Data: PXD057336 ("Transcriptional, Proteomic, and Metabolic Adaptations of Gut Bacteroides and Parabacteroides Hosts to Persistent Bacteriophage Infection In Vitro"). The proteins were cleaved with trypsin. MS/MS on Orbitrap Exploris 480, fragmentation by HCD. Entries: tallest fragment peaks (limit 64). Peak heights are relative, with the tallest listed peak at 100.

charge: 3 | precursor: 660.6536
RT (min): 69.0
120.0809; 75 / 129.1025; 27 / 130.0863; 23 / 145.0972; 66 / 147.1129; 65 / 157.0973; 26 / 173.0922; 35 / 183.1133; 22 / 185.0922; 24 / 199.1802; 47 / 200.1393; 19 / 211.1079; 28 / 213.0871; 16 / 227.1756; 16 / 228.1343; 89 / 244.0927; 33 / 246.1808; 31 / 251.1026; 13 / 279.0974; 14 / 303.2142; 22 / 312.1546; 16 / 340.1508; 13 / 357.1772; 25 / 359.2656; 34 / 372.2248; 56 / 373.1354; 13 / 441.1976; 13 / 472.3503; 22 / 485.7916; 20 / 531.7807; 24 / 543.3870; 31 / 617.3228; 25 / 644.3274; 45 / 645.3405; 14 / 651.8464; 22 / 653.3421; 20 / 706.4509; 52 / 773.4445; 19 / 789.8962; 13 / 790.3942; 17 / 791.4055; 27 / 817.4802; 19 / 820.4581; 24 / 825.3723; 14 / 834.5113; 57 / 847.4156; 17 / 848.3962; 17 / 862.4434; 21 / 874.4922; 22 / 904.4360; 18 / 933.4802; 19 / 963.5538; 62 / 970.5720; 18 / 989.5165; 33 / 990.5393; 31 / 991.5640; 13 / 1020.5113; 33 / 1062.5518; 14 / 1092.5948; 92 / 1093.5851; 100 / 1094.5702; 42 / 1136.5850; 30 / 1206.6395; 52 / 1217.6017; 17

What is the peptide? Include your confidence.
TANDC(cam)IATLSAAFPEDKR [near certain]

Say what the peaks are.
303.2142 is y2 | 791.4055 is y6 | 862.4434 is y7 | 933.4802 is y8 | 1020.5113 is y9 | 653.3421 is y12++ | 789.8962 is y14++ | 847.4156 is y15++ | 904.4360 is y16++ | 173.0922 is b2 | 145.0972 is a2 | 120.0809 is imm(F) | 790.3942 is y14++ iso1
Likely also present: INEEQYALLVK (2+), giving 147.1129 is y1 | 228.1343 is b2 | 246.1808 is y2 | 357.1772 is b3 | 359.2656 is y3 | 472.3503 is y4 | 543.3870 is y5 | 706.4509 is y6 | 834.5113 is y7 | 963.5538 is y8 | 1092.5948 is y9 | 1206.6395 is y10